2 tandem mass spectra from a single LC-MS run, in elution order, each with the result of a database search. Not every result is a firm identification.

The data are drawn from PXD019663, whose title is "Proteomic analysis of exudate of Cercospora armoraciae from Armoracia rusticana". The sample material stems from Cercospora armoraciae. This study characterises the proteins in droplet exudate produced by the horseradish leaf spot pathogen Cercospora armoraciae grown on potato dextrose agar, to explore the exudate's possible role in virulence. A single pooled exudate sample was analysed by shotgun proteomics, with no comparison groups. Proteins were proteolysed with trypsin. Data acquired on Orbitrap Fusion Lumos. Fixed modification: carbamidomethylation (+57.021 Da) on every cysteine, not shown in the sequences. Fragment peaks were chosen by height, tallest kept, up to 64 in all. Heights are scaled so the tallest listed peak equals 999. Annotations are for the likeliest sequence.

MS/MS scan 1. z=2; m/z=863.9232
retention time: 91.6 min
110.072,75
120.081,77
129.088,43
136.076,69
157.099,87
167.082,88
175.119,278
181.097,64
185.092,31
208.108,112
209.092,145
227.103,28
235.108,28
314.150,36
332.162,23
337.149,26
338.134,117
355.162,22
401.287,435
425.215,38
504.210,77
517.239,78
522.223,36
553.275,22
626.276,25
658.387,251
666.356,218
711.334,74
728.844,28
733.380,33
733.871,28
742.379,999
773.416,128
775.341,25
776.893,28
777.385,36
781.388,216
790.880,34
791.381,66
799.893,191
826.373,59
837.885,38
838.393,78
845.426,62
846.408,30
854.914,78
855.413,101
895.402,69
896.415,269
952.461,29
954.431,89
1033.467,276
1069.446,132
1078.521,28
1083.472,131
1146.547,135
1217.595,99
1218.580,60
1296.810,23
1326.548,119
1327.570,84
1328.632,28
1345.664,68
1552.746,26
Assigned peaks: F immonium at 120.081, y1 at 175.119, y3 at 401.287, y6 at 658.387, y7 at 773.416, y14-H2O++ at 790.880, y14-NH3++ at 791.381, y14++ at 799.893, parent-H2O++ at 854.914, parent-NH3++ at 855.413, b9 at 954.431, b10 at 1069.446, b13 at 1326.548
Best candidate: AGDFQLGKDDAADLIR and a sodium ion in place of a proton (+21.982 Da), position not fixed by the fragments, unlikely

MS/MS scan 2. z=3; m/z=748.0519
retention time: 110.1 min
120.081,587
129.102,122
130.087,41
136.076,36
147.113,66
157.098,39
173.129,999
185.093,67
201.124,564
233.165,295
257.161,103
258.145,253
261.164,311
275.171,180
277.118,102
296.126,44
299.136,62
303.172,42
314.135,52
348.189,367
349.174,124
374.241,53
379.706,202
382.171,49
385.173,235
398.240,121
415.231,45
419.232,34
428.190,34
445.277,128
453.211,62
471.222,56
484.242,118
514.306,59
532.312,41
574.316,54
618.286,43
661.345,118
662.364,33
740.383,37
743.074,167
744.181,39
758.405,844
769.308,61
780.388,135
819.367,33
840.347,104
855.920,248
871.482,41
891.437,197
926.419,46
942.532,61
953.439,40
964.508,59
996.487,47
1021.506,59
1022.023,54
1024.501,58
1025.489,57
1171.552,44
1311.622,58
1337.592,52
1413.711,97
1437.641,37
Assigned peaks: F immonium at 120.081, y1-H2O at 129.102, y1-NH3 at 130.087, y1 at 147.113, int PS-CO at 157.098, a2 at 173.129, int PS at 185.093, b2 at 201.124, y2-H2O at 257.161, y2-NH3 at 258.145, y2 at 275.171, int PSE-H2O at 296.126, int PSN at 299.136, int PSE at 314.135, b3 at 348.189, y3 at 374.241, y7++ at 379.706, int PSEA at 385.173, y4 at 445.277, int PSNTA at 471.222, int PSEAV at 484.242, b5-H2O at 514.306, b5 at 532.312, y5 at 574.316, int PSNTAF at 618.286, y6 at 661.345, y7 at 758.405, y16++ at 855.920, y8 at 871.482, y17++ at 891.437, y9 at 942.532, y19++ at 1021.506
Best candidate: TVFLAPSNTAFEALPSEAVQK and a sodium ion in place of a proton (+21.982 Da), position not fixed by the fragments, probable